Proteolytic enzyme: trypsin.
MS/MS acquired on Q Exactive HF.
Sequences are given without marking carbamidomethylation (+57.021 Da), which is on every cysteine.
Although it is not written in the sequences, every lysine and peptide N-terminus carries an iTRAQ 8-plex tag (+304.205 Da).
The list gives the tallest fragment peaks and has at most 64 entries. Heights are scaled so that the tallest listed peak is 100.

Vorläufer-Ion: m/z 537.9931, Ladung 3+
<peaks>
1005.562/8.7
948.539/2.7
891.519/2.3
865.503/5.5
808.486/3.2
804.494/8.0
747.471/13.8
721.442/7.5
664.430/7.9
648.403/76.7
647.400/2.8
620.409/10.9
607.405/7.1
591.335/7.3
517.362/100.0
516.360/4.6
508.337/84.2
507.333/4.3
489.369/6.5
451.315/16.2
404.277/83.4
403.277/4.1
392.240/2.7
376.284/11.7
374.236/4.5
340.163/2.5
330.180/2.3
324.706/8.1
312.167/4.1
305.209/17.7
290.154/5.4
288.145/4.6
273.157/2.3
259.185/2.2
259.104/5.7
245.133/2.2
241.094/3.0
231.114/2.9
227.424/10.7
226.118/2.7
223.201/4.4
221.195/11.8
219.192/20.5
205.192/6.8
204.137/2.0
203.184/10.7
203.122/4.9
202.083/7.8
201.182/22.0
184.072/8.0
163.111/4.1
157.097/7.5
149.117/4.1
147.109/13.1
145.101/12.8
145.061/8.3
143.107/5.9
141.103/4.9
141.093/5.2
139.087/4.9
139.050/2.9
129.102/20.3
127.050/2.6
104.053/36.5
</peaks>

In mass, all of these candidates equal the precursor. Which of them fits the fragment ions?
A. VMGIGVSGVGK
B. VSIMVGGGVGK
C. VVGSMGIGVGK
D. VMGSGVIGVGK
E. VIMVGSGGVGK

Answer: E
For the b and y ions, the match counts are 7 for A, 9 for B, 8 for C, 7 for D and 15 for E.

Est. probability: 99%
Ions assigned: y1+ 451.315 | y2+ 508.337 | y3+ 607.405 | y4+ 664.430 | y5+ 721.442 | y6+ 808.486 | y7+ 865.503 | b1+ 404.277 | b2+ 517.362 | b3+ 648.403 | b4+ 747.471 | b5+ 804.494 | b6+ 891.519 | b7+ 948.539 | b8+ 1005.562 | y4-NH3+ 647.400 | a1+ 376.284 | a2+ 489.369 | a3+ 620.409 | int(GS-H2O) 127.050 | int(VG-CO) 129.102 | int(GS) 145.061 | int(VG) 157.097 | int(GSG-H2O) 184.072 | int(GSG) 202.083 | int(MV) 231.114 | int(GSGG) 259.104 | immonium M 104.053 | tag ion 305.209